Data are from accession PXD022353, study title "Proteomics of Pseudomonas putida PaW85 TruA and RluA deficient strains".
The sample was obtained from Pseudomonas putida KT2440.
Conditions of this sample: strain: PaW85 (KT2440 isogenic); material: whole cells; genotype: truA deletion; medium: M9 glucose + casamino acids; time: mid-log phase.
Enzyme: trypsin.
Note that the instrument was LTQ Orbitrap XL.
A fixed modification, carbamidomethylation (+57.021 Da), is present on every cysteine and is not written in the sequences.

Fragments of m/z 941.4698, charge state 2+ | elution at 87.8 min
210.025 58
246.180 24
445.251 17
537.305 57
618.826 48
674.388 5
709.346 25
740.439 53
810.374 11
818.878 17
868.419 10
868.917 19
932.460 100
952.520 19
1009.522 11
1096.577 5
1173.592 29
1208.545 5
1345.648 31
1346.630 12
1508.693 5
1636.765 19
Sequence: EIKFRPGTEDGDYQVK (90%)
Elemental formula: C83H128N22O28; Error: -1.0 ppm; Matched intensity: 64%; Cleavages seen: 6 of 15; Source protein: Translation initiation factor IF-3 (infC, Q88K26); Residues: 99-114; Measured neutral mass: 1880.925 Da; Order taken from the database: E1-R5, P6-D10, G11-D12
Fragment matches:
246.180 y2
537.305 y4
674.388 b5
709.346 y6
810.374 b14-NH3(2+)
818.878 b14(2+)
868.419 b15(2+)
868.917 b15(2+) 13C
932.460 precursor-H2O(2+)
1173.592 b10
1208.545 y11
1345.648 b12
1346.630 y12-H2O
1508.693 b13
1636.765 b14